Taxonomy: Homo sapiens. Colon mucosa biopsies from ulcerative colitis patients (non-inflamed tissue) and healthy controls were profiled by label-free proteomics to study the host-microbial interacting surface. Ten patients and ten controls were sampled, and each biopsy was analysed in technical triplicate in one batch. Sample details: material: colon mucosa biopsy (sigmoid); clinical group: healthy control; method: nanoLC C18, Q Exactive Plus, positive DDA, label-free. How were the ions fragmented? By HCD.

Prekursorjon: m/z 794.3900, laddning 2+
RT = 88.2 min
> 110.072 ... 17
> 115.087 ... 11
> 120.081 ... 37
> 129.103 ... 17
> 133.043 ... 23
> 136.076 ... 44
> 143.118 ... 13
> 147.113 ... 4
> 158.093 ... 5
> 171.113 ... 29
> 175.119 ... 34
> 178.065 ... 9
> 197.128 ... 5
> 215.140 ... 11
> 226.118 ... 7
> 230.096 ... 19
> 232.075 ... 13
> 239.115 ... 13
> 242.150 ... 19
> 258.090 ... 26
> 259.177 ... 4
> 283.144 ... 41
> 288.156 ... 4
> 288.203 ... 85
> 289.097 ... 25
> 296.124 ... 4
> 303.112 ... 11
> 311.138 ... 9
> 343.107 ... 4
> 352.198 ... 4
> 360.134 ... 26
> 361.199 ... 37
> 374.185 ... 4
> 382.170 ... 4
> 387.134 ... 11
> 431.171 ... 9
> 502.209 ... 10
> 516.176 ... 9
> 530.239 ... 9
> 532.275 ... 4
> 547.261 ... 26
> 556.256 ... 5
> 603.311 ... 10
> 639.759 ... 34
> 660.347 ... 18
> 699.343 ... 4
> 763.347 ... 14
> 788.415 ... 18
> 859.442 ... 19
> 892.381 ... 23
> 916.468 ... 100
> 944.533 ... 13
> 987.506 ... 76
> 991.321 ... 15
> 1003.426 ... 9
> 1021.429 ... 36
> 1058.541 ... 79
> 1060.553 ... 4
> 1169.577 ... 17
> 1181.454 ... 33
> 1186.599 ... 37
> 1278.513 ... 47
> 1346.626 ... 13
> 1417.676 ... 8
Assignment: VAAC(cam)QAAGAQLGEWR
Certainty: 99%
Mods: carbamidomethylation on C4
Molecular formula: C67H106N22O21S
Error: +1.9 ppm
Intensity explained: 49%
Bonds covered: 11 of 14
Protein match: IgGFc-binding protein (FCGBP, Q9Y6R7)
Protein positions: 4716-4730
Species: Homo sapiens
Ions assigned: C(cam) immonium (133.043); a(2) (143.118); y(1)-NH3 (158.093); b(2) (171.113); y(1) (175.119); internal AC(cam) (232.075); b(3) (242.150); internal C(cam)Q (289.097); internal AAC(cam) (303.112); internal AC(cam)Q (360.134); y(2) (361.199); internal AAC(cam)Q (431.171); b(5) (530.239); y(4) (547.261); y(5) (660.347); y(7) (859.442); y(8) (916.468); y(9) (987.506); y(10) (1058.541); y(11)-NH3 (1169.577); y(11) (1186.599); y(12) (1346.626); y(13) (1417.676)